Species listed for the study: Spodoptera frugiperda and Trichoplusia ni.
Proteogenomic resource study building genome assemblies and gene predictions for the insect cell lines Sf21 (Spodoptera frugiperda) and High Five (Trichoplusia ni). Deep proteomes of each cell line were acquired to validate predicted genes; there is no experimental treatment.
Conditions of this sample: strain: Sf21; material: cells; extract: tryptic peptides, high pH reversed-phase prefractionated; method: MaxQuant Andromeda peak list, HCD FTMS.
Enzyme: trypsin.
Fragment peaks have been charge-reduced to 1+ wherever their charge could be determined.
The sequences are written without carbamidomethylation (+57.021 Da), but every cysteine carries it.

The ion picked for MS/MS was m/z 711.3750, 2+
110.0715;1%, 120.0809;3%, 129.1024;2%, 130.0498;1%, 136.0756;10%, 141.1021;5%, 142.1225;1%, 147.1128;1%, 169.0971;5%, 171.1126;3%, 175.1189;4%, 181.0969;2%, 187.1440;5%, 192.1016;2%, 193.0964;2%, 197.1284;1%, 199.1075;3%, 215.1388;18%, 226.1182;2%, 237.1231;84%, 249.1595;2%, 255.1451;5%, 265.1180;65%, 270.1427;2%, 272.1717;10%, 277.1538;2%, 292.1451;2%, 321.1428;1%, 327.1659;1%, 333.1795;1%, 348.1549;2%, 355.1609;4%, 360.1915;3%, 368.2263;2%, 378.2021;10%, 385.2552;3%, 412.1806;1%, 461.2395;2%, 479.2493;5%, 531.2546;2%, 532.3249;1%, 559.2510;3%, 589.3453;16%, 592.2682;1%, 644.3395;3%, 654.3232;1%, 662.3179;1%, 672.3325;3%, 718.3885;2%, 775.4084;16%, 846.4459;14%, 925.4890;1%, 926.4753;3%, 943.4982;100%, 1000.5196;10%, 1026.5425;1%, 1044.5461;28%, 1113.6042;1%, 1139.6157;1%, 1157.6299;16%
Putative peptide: TYITPAGEGFLPR
How sure: very high
Alternative assignments: none in contention
PTMs: none
Calculated monoisotopic mass: 1420.7351 Da
Error: +0.3 ppm
Bond coverage: 11 of 12
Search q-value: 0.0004
Observed mass: 1420.735 Da
Order taken from the database: T1-Y2
Marked peaks: 175.1189 [y(1)]; 272.1717 [y(2)]; 385.2552 [y(3)]; 532.3249 [y(4)]; 589.3453 [y(5)]; 718.3885 [y(6)]; 775.4084 [y(7)]; 846.4459 [y(8)]; 943.4982 [y(9)]; 1044.5461 [y(10)]; 1157.6299 [y(11)]; 265.1180 [b(2)]; 378.2021 [b(3)]; 479.2493 [b(4)]; 255.1451 [y(2)-NH3]; 368.2263 [y(3)-NH3]; 925.4890 [y(9)-H2O]; 926.4753 [y(9)-NH3]; 1026.5425 [y(10)-H2O]; 1139.6157 [y(11)-H2O]; 360.1915 [b(3)-H2O]; 461.2395 [b(4)-H2O]; 237.1231 [a(2)]; 141.1021 [int. PA-CO]; 169.0971 [int. PA]; 171.1126 [int. TP-CO]; 181.0969 [int. TP-H2O]; 187.1440 [int. IT-CO]; 197.1284 [int. IT-H2O]; 199.1075 [int. TP]; 215.1388 [int. IT]; 226.1182 [int. PAG]; 249.1595 [int. YI-CO]; 270.1427 [int. TPA]; 277.1538 [int. YI]; 327.1659 [int. TPAG]; 355.1609 [int. PAGE]; 412.1806 [int. PAGEG]; 559.2510 [int. PAGEGF]; 120.0809 [immonium F]; 136.0756 [immonium Y]